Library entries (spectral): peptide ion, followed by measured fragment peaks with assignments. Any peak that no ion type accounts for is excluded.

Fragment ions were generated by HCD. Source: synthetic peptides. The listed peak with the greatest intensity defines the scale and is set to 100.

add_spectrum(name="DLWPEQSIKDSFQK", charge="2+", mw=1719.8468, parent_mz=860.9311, peakList=[(129.102, 3, "y1-H2O"), (147.113, 3, "y1"), (159.092, 54, "Imm-W"), (201.123, 4, "a2"), (227.103, 2, "int(PE)"), (229.118, 6, "b2"), (257.159, 1, "y2-H2O"), (258.146, 2, "y2-NH3"), (275.172, 2, "y2"), (355.161, 5, "int(PEQ)"), (415.197, 8, "b3"), (422.241, 2, "y3"), (509.275, 7, "y4"), (532.279, 1, "y9-NH3++"), (540.786, 2, "y9++"), (596.298, 1, "y10-H2O++"), (605.312, 2, "y10++"), (624.299, 3, "y5"), (641.299, 1, "b5"), (644.831, 3, "y11-H2O++"), (645.323, 6, "y11-NH3++"), (653.835, 100, "y11++"), (737.864, 2, "y12-H2O++"), (738.363, 6, "y12-NH3++"), (746.875, 38, "y12++"), (752.392, 5, "y6"), (803.421, 3, "y13++"), (851.934, 7, "precursor-H2O++"), (852.420, 11, "precursor-NH3++"), (865.465, 2, "y7"), (952.512, 8, "y8"), (1063.530, 2, "y9-NH3"), (1080.558, 4, "y9"), (1209.593, 4, "y10"), (1212.594, 3, "b10"), (1288.658, 3, "y11-H2O"), (1289.635, 3, "y11-NH3"), (1306.664, 57, "y11"), (1446.697, 1, "b12")])
Probability: 99%

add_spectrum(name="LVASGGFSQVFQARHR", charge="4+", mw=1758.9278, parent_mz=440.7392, peakList=[(110.071, 5, "Imm-H"), (120.081, 100, "Imm-F"), (131.081, 9, "int(AS-CO)"), (143.118, 5, "int(VA-CO)"), (159.077, 7, "int(AS)"), (171.113, 4, "int(VA)"), (175.119, 45, "y1"), (185.165, 60, "a2"), (198.087, 6, "int(SQ-H2O)"), (202.082, 7, "int(SGG)"), (213.160, 22, "b2"), (216.098, 17, "int(SQ)"), (273.120, 7, "int(ASGG)"), (297.156, 4, "int(SQV-H2O)"), (312.178, 11, "y2"), (315.166, 6, "int(SQV)"), (334.191, 6, "y5++"), (349.151, 5, "int(SGGF)"), (399.211, 8, "y6-NH3++"), (407.725, 61, "y6++"), (448.747, 8, "y7-NH3++"), (457.260, 91, "y7++"), (467.261, 6, "b6-H2O"), (485.272, 9, "b6"), (512.776, 35, "y8-NH3++"), (521.289, 52, "y8++"), (555.800, 9, "y9-H2O++"), (556.293, 17, "y9-NH3++"), (564.805, 72, "y9++"), (629.336, 5, "y10-H2O++"), (632.337, 4, "b7"), (638.338, 10, "y10++"), (650.347, 11, "y5-NH3"), (657.844, 6, "y11-H2O++"), (658.343, 7, "y11-H2O++ iso1"), (666.849, 11, "y11++"), (686.355, 10, "y12-H2O++"), (686.853, 12, "y12-NH3++"), (695.361, 32, "y12++"), (729.872, 9, "y13-H2O++"), (738.876, 18, "y13++"), (797.418, 12, "y6-NH3"), (896.480, 4, "y7-NH3")])
Probability: 99%